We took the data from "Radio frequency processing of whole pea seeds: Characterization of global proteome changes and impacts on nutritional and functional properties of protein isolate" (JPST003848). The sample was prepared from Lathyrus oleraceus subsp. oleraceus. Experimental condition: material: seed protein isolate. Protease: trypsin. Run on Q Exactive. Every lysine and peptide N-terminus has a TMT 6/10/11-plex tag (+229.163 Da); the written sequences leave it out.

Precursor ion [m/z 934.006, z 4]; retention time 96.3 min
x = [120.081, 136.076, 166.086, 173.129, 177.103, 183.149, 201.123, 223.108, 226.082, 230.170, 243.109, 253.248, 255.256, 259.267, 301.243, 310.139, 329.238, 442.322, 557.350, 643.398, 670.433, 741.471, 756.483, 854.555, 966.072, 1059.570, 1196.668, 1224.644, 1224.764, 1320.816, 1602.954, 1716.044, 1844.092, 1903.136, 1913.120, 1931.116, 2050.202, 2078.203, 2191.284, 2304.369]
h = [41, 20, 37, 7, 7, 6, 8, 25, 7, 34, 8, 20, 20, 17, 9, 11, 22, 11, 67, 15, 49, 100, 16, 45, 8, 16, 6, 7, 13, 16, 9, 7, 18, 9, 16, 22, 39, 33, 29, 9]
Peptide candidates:
* VLDLAIPVNRPGQLQSFLLSGNQNQQSYLSGF, probability 0.99
Elemental formula: C165[13C]4H267N44[15N]O50
Monoisotopic mass: 3731.9838 Da
Intensity explained: 82%
Bonds covered: 17 of 31
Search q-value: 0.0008
Observed mass: 3731.995 Da
Fragment annotation: y1 = 166.086, y2 = 223.108, y3 = 310.139, b1 = 329.238, b2 = 442.322, b3 = 557.350, b4 = 670.433, b5 = 741.471, b6 = 854.555, b10 = 1320.816, b13 = 1602.954, b14 = 1716.044, b15 = 1844.092, b16 = 1931.116, b16^2+ = 966.072, b17 = 2078.203, b18 = 2191.284, b19 = 2304.369, b16-18 = 1913.120, a1 = 301.243, a16 = 1903.136, a17 = 2050.202, internal LS-28 = 173.129, internal LS = 201.123, internal NQ = 243.109, F immonium = 120.081, Y immonium = 136.076, intact tag = 230.170